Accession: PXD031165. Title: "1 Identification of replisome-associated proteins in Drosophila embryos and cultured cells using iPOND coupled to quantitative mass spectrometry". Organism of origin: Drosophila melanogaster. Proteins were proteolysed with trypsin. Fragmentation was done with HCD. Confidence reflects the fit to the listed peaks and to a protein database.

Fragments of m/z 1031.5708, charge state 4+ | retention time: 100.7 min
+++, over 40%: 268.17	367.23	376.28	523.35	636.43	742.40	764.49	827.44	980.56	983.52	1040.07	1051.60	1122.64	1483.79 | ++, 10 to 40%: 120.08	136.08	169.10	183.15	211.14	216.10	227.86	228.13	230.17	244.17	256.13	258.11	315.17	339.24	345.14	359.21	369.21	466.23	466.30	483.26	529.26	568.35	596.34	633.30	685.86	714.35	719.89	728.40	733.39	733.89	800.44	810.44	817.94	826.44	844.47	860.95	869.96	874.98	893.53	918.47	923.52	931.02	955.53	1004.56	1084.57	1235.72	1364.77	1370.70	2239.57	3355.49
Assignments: 120.08 is Imm-F | 169.10 is int(PA) | 183.15 is int(IP-CO) | 211.14 is int(IP) | 216.10 is int(SQ) | 228.13 is int(IN) | 230.17 is tag ion | 256.13 is int(PAS) | 258.11 is int(QE) | 268.17 is int(PLG) | 315.17 is int(SIN) | 345.14 is int(SQE) | 367.23 is int(PLGV) | 369.21 is int(IPAS) | 376.28 is y1 | 466.30 is int(PLGVV) | 483.26 is int(PASIN) | 523.35 is y2 | 596.34 is int(PASINI) | 636.43 is y3 | 685.86 is b10 2+ | 733.39 is b11-H2O 2+ | 733.89 is b11-NH3 2+ | 742.40 is b11 2+ | 764.49 is y4 | 826.44 is b13 2+ | 860.95 is b14-H2O 2+ | 869.96 is b14 2+ | 893.53 is y5 | 955.53 is b6 | 980.56 is y6 | 983.52 is b16 2+ | 1040.07 is b17 2+ | 1051.60 is y7 | 1084.57 is b7 | 1122.64 is y8 | 1235.72 is y9 | 1364.77 is y10 | 1370.70 is b10 | 1483.79 is b11
Best match: EPEELK[TMT6plex]ETGQIPASINIPLGVVSQELAASEQLFK[TMT6plex]
Estimated confidence: 99%
Elemental formula: C179[13C]8H306N42[15N]2O59; Calculated monoisotopic mass: 4122.2506 Da; Intensity explained: 75%; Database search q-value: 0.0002; Protein: Uncharacterized protein, isoform C (BcDNA:RE30346, Q9VCD9); Organism: Drosophila melanogaster; Observed mass: 4122.254 Da; Residues whose order the peaks leave open: E1-K6, T8-Q10, P12-A13, I15-N16, P18-Q24